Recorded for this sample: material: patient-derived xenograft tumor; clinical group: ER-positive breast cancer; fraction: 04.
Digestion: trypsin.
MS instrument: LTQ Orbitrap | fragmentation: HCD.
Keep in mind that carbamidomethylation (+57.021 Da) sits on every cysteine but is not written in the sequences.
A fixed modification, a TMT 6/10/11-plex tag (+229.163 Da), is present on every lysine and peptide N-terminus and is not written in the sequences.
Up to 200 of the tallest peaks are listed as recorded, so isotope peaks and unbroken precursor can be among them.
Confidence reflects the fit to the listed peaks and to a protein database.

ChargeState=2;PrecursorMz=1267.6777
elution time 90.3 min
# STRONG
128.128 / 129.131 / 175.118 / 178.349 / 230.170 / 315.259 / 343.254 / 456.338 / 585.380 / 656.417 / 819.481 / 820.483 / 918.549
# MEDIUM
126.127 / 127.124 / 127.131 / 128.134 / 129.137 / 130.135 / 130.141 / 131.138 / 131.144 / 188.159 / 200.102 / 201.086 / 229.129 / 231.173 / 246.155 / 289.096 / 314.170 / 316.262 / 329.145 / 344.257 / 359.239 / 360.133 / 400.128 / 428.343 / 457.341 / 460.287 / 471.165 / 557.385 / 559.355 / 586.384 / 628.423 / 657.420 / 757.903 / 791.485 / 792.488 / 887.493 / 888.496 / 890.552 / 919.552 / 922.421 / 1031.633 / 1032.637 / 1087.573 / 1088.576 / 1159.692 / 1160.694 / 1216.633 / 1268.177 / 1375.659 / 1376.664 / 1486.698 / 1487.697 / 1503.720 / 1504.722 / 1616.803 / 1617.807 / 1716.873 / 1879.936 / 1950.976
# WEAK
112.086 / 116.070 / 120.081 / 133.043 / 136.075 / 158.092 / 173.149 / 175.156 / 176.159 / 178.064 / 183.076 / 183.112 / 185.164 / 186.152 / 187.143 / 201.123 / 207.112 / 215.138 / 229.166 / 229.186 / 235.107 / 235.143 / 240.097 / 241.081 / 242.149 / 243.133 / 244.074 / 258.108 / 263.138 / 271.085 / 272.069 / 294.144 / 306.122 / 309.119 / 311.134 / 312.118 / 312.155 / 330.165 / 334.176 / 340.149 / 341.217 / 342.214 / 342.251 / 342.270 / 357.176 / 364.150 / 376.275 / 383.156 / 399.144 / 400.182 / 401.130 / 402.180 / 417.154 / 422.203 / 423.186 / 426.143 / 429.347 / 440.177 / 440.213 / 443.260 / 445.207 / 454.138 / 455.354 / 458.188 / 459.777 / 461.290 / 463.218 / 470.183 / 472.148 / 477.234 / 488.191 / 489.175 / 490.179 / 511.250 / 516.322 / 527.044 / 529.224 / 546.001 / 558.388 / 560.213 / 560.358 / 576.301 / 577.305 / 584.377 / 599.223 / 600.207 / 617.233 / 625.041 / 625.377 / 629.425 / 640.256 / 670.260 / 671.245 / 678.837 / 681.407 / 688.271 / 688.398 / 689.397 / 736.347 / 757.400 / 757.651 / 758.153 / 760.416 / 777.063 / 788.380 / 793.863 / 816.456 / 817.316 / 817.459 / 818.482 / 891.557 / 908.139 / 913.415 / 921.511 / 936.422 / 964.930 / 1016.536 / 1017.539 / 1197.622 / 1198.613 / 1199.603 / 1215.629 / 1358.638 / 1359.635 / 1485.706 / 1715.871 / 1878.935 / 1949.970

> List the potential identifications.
{"LIEAYVIQCQAEAQEVTIAR": "99%"}

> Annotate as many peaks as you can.
112.086 -> immonium R-NH3; 126.127 -> tag reporter; 127.124 -> tag reporter; 127.131 -> tag reporter; 128.128 -> tag reporter; 128.134 -> tag reporter; 129.131 -> tag reporter; 129.137 -> tag reporter; 130.135 -> tag reporter; 130.141 -> tag reporter; 131.138 -> tag reporter; 131.144 -> tag reporter; 133.043 -> immonium C(cam); 136.075 -> immonium Y; 158.092 -> y1-NH3; 175.118 -> y1; 183.076 -> EA-H2O internal; 183.112 -> VT-H2O internal; 187.143 -> TI-CO internal; 200.102 -> QA internal; 201.086 -> EA internal; 201.123 -> VT internal; 207.112 -> AY-CO internal; 215.138 -> TI internal; 229.129 -> y2-NH3; 230.170 -> cleaved tag; 231.173 -> cleaved tag M+1; 235.107 -> AY internal; 235.143 -> YV-CO internal; 240.097 -> QE-H2O internal; 242.149 -> IQ internal; 243.133 -> IE internal; 246.155 -> y2; 258.108 -> QE internal; 263.138 -> YV internal; 289.096 -> QC internal; 311.134 -> QAE-H2O internal; 312.155 -> EVT-H2O internal; 314.170 -> IEA internal; 315.259 -> a1; 316.262 -> a1 M+1; 329.145 -> QAE internal; 330.165 -> EVT internal; 334.176 -> AYV internal; 341.217 -> VIQ internal; 342.214 -> y3-NH3; 343.254 -> b1; 344.257 -> b1 M+1; 357.176 -> QEV internal; 359.239 -> y3; 360.133 -> CQA internal; 364.150 -> EAY internal; 400.182 -> QAEA internal; 402.180 -> IQC internal; 417.154 -> QCQ internal; 428.343 -> a2; 429.347 -> a2 M+1; 443.260 -> y4-NH3; 456.338 -> b2; 457.341 -> b2 M+1; 458.188 -> EAQE internal; 460.287 -> y4; 461.290 -> y4 M+1; 463.218 -> EAYV internal; 477.234 -> IEAY internal; 488.191 -> QCQA internal; 489.175 -> CQAE internal; 490.179 -> CQAE internal M+1; 557.385 -> a3; 558.388 -> a3 M+1; 559.355 -> y5; 560.358 -> y5 M+1; 585.380 -> b3; 586.384 -> b3 M+1; 628.423 -> a4; 629.425 -> a4 M+1; 656.417 -> b4; 657.420 -> b4 M+1; 688.398 -> y6; 689.397 -> y6 M+1; 791.485 -> a5; 792.488 -> a5 M+1; 816.456 -> y7; 817.459 -> y7 M+1; 819.481 -> b5; 820.483 -> b5 M+1; 887.493 -> y8; 888.496 -> y8 M+1; 890.552 -> a6; 891.557 -> a6 M+1; 918.549 -> b6; 919.552 -> b6 M+1; 1016.536 -> y9; 1017.539 -> y9 M+1; 1031.633 -> b7; 1032.637 -> b7 M+1; 1087.573 -> y10; 1088.576 -> y10 M+1; 1159.692 -> b8; 1160.694 -> b8 M+1; 1197.622 -> y11-H2O; 1198.613 -> y11-NH3; 1215.629 -> y11; 1216.633 -> y11 M+1; 1358.638 -> y12-NH3; 1359.635 -> y12-NH3 M+1; 1375.659 -> y12; 1376.664 -> y12 M+1; 1485.706 -> y13-H2O; 1486.698 -> y13-NH3; 1487.697 -> y13-NH3 M+1; 1503.720 -> y13; 1504.722 -> y13 M+1; 1616.803 -> y14; 1617.807 -> y14 M+1; 1715.871 -> y15; 1878.935 -> y16; 1949.970 -> y17

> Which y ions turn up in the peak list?
y1, y2, y3, y4, y5, y6, y7, y8, y9, y10, y11, y12, y13, y14, y15, y16 and y17.

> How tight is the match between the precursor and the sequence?
The mass error is -0.2 ppm, as the calculated m/z is 1267.6779.

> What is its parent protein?
BRO1 domain-containing protein BROX (BROX, Q5VW32, Homo sapiens), residues 179 to 198.

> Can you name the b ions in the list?
b1, b2, b3, b4, b5, b6, b7 and b8.